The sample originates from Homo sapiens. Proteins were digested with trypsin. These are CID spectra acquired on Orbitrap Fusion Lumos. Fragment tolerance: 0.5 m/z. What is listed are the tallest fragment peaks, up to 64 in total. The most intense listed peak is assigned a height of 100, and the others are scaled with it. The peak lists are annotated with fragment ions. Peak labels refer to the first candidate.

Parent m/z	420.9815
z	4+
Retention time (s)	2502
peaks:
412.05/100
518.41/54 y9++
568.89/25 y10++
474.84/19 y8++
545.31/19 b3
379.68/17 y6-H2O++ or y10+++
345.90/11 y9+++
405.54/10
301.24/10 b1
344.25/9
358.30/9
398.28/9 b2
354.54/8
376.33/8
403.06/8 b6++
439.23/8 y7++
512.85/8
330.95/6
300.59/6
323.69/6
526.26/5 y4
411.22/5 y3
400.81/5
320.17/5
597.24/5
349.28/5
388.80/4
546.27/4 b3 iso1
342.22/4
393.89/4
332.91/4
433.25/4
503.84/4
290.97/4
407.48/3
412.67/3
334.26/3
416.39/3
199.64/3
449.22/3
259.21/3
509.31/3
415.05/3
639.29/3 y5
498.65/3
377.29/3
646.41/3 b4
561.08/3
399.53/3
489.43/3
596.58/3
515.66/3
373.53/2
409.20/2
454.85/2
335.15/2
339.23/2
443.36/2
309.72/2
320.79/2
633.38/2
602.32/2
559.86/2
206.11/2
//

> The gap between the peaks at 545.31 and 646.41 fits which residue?
The step is 101.10; threonine (T) has residue mass 101.05 and matches it.

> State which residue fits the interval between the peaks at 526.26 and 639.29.
With a residue mass of 113.08, leucine or isoleucine (L/I) matches the gap of 113.03.

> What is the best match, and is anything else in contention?
[TMT6plex]-APFTSATHLDHVR
Match probability: 99%
Other candidates: none found